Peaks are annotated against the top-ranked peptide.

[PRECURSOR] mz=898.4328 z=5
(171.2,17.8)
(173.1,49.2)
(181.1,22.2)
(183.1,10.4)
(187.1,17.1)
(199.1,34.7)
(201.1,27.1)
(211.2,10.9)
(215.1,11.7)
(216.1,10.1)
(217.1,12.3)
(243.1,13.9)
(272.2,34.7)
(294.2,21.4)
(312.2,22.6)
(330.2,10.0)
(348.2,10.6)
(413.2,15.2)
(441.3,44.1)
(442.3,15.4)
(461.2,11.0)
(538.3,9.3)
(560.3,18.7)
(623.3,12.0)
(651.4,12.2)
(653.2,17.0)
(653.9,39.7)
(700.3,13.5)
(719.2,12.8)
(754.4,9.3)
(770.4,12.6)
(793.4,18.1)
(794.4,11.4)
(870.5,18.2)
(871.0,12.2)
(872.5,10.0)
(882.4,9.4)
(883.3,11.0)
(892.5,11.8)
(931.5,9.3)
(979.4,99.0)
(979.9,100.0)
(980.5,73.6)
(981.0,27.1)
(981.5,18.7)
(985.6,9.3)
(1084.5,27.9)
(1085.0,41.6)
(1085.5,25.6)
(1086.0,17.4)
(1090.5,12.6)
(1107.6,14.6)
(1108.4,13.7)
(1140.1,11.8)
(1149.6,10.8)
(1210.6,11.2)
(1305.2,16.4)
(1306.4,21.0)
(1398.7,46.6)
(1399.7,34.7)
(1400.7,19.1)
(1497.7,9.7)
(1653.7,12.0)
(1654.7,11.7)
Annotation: 173.1 = a2 | 183.1 = b2-H2O | 201.1 = b2 | 272.2 = y2 | 330.2 = b3-H2O | 348.2 = b3 | 623.3 = y10^2 | 700.3 = y12^2 | 793.4 = y6 | 794.4 = y6 13C | 870.5 = y23^3 | 892.5 = y7 | 931.5 = y16^2 or b17-H2O^2 | 979.4 = y8 | 979.9 = y17^2 | 1085.0 = y19^2 | 1090.5 = y9-H2O | 1149.6 = y20^2 | 1305.2 = y23^2 or b24-H2O^2 | 1399.7 = y12 | 1400.7 = y12 13C | 1653.7 = b15 | 1654.7 = b15 13C
Candidate sequences:
  SLFGDDEKETGEESEIIPTLEPLPPHEVPGHQ[Deamidated]SVFMNEPR - uncertain, 45%
  SLFGDDEKETGEESEIIPTLEPLPPHEVPGHQSVFMN[Deamidated]EPR - outside chance, 15%
  SLFGDDEKETGEESEIIPTLEPLPPHEVPGHQSVFMNEPR isolated at M+1 - outside chance, 10%
Neutral mass: 4487.128 Da

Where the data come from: The sample material stems from Homo sapiens. Conditions of this sample: strain: U2OS; material: cell lysate immunoprecipitate; treatment: neocarzinostatin; time: 30 min; antibody: S2P-RNAPII; extract: immunoprecipitation, on-bead digestion. Digest: trypsin. Spectra from Orbitrap Fusion Lumos, fragmentation method HCD. Low-resolution MS/MS; allow 0.5 m/z on fragment masses.